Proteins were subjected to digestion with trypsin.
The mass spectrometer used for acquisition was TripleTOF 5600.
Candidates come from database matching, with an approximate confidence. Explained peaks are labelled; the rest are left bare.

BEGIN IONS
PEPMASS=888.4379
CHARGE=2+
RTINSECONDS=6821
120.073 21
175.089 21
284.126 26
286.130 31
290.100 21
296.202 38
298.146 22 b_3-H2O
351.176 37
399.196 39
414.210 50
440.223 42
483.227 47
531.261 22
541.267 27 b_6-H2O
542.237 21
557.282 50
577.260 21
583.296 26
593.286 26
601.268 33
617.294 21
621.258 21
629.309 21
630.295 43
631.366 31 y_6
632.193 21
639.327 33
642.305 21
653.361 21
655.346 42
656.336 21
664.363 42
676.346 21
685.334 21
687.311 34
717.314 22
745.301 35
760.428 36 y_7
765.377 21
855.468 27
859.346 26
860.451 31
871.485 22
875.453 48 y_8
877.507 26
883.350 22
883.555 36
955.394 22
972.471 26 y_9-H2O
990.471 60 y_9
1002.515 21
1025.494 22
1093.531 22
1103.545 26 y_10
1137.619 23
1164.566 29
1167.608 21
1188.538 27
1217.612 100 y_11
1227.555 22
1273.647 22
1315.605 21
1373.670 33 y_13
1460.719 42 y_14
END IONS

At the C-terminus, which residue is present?
Lysine, symbol K.

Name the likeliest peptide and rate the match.
* DSLSGVNLDDETGNLVK (near certain, 99%)